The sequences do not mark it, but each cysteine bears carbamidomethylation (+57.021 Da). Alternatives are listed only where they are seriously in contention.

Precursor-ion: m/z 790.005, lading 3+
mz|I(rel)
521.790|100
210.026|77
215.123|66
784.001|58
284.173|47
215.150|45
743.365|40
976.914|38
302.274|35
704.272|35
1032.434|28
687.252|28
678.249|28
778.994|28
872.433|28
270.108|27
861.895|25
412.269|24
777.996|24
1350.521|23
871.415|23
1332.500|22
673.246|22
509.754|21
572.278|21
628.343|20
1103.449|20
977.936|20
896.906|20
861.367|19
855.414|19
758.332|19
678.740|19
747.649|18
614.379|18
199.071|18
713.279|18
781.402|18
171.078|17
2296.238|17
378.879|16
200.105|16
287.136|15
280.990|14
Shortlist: {"ESAQCAKEDESDFQDTDKHK": "90%"}
Modifications: only the fixed ones
Molecular formula: C95H146N28O41S
Monoisotopic mass: 2366.9921 Da
Matched intensity: 32%
Cleavages seen: 7 of 19
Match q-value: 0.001
Source protein: Uncharacterized protein (Esi_0430_0005, D8LN90)
Residues: 273-292
Order not shown by the fragments: E1-Q4, A6-D12, F13-Q14, T16-D17, H19-K20
Fragment matches: 784.001 prec-H2O^3 | 284.173 y2 | 743.365 y6 | 976.914 y16^2 | 1032.434 y17-NH3^2 | 270.108 b3-H2O | 412.269 y3 | 1350.521 b12 | 1332.500 b12-H2O | 509.754 y8^2 | 628.343 y5 | 896.906 y15^2 | 199.071 b2-H2O | 287.136 internal SAQ

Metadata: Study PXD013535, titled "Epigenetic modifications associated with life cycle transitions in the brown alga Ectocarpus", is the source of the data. Organism(s): Ectocarpus siliculosus. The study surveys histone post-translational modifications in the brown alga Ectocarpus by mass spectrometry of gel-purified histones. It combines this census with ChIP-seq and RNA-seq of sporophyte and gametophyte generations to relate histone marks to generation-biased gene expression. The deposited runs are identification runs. Conditions of this sample: strain: Ec32; material: histones from isolated nuclei; extract: acid-extracted histones, SDS-PAGE gel band, protease digest. Proteolytic enzyme: trypsin. Acquisition: HCD on Q Exactive HF-X.